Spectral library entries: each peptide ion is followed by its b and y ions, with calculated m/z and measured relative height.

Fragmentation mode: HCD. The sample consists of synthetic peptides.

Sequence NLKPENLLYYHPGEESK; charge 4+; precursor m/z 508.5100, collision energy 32
    147.113	0.060 <y1>
    228.134	0.084 <b2>
    234.145	0.212 <y2>
    323.656	0.090 <y6++>
    348.687	0.034 <b6++>
    356.229	0.027 <b3>
    363.187	0.042 <y3>
    370.501	0.030 <y9+++>
    392.185	0.245 <y7++>
    405.229	0.019 <b7++>
    408.196	0.014 <y10+++>
    473.717	0.160 <y8++>
    492.230	0.012 <y4>
    549.251	0.108 <y5>
    555.249	0.666 <y9++>
    559.270	0.100 <y14+++>
    582.325	0.116 <b5>
    601.969	0.127 <y15+++>
    611.791	0.413 <y10++>
    628.976	0.016 <b16+++>
    639.663	0.005 <y16+++>
    646.304	1.000 <y6>
    668.333	0.040 <y11++>
    696.367	0.292 <b6>
    725.354	0.026 <y12++>
    783.363	0.203 <y7>
    789.875	0.017 <y13++>
    809.452	0.132 <b7>
    838.402	0.077 <y14++>
    922.536	0.008 <b8>
    946.427	0.127 <y8>
    1109.490	0.060 <y9>
    1222.574	0.019 <y10>

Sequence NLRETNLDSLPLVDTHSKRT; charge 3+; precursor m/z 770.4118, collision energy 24
    120.066	0.044 <y1>
    228.134	0.028 <b2>
    276.167	0.033 <y2>
    364.688	0.028 <b6++>
    365.204	0.213 <y6++>
    472.251	0.078 <y8++>
    478.743	0.091 <b8++>
    491.294	0.058 <y4>
    522.259	0.245 <b9++>
    577.320	1.000 <y10++>
    578.801	0.069 <b10++>
    627.328	0.036 <b11++>
    628.353	0.046 <y5>
    633.862	0.035 <y11++>
    677.378	0.143 <y12++>
    728.369	0.089 <b6>
    729.400	0.123 <y6>
    844.427	0.229 <y7>
    909.971	0.038 <b16++>
    943.496	0.125 <y8>
    956.480	0.170 <b8>
    1043.512	0.284 <b9>
    1056.580	0.099 <y9>
    1153.632	0.696 <y10>
    1156.596	0.568 <b10>
    1581.859	0.033 <y14>

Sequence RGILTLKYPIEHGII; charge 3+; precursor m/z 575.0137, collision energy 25
    132.102	0.130 <y1>
    245.186	0.077 <y2>
    302.207	0.021 <y3>
    389.727	0.261 <y7++>
    391.766	0.065 <b7++>
    439.266	0.117 <y4>
    440.298	0.052 <b4>
    471.258	0.313 <y8++>
    473.298	1.000 <b8++>
    521.824	0.039 <b9++>
    535.306	0.083 <y9++>
    541.346	0.180 <b5>
    568.309	0.046 <y5>
    578.366	0.084 <b10++>
    642.887	0.213 <b11++>
    654.430	0.737 <b6>
    681.393	0.045 <y6>
    711.417	0.312 <b12++>
    739.928	0.398 <b13++>
    778.446	0.876 <y7>
    782.525	0.391 <b7>
    796.470	0.210 <b14++>
    941.509	0.357 <y8>
    945.588	0.116 <b8>
    1069.604	0.055 <y9>

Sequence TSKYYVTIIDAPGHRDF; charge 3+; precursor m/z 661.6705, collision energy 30
    166.086	0.278 <y1>
    189.087	0.047 <b2>
    287.640	0.032 <y4++>
    316.151	0.012 <y5++>
    317.182	0.058 <b3>
    364.677	0.688 <y6++>
    400.196	0.277 <y7++>
    422.216	0.089 <b7++>
    437.214	0.046 <y3>
    457.709	0.074 <y8++>
    478.758	0.027 <b8++>
    480.245	0.100 <b4>
    514.251	0.092 <y9++>
    535.300	0.031 <b9++>
    570.793	0.039 <y10++>
    574.273	0.062 <y4>
    592.814	0.020 <b10++>
    621.317	0.066 <y11++>
    628.332	0.045 <b11++>
    631.295	0.192 <y5>
    643.309	0.079 <b5>
    670.852	0.044 <y12++>
    728.347	1.000 <y6>
    742.377	0.412 <b6>
    752.383	0.073 <y13++>
    833.915	0.069 <y14++>
    843.425	0.242 <b7>
    897.962	0.020 <y15++>
    914.411	0.490 <y8>
    956.509	0.188 <b8>
    1027.496	0.201 <y9>
    1069.593	0.021 <b9>
    1140.580	0.044 <y10>
    1184.620	0.038 <b10>
    1241.627	0.051 <y11>

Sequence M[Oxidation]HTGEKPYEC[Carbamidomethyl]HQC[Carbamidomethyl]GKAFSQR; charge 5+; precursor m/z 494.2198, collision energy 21
    285.102	0.247 <b2>
    304.661	0.040 <y5++>
    350.658	0.069 <b6++>
    361.178	0.164 <y9+++>
    386.149	0.056 <b3>
    390.210	0.230 <y3>
    460.208	0.476 <y11+++>
    462.857	0.157 <b11+++>
    477.235	0.274 <y8++>
    503.222	0.065 <y12+++>
    505.543	0.107 <b12+++>
    541.264	0.243 <y9++>
    545.237	0.130 <b9++>
    557.577	0.112 <y13+++>
    572.213	0.373 <b5>
    589.928	1.000 <y14+++>
    608.315	0.078 <y5>
    620.592	0.101 <b15+++>
    700.308	0.134 <b6>
    754.330	0.057 <y12++>

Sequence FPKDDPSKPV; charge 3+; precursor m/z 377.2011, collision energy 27
    118.086	0.031 <y1>
    215.139	1.000 <y2>
    245.128	0.020 <b2>
    264.163	0.187 <y5++>
    302.142	0.152 <b5++>
    343.234	0.096 <y3>
    430.266	0.112 <y4>
    443.237	0.138 <y8++>
    458.232	0.016 <b8++>
    488.250	0.054 <b4>
    491.764	0.461 <y9++>
    527.319	0.333 <y5>
    603.277	0.140 <b5>
    642.346	0.034 <y6>
    757.373	0.115 <y7>
    787.362	0.026 <b7>
    885.468	0.050 <y8>

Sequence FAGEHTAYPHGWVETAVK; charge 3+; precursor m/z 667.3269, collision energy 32
    147.113	1.000 <y1>
    219.113	0.290 <b2>
    246.181	0.267 <y2>
    276.134	0.211 <b3>
    418.266	0.273 <y4>
    513.772	0.302 <y9++>
    556.251	0.230 <b10++>
    562.298	0.389 <y10++>
    584.762	0.256 <b11++>
    646.377	0.173 <y6>
    679.349	0.174 <y12++>
    727.336	0.272 <b13++>
    729.872	0.229 <y13++>
    791.857	0.314 <b14++>
    798.402	0.243 <y14++>
    832.456	0.175 <y7>
    842.381	0.283 <b15++>
    877.384	0.639 <b8>
    889.478	0.980 <y8>
    891.434	0.312 <y16++>
    1026.537	0.225 <y9>
    1123.589	0.309 <y10>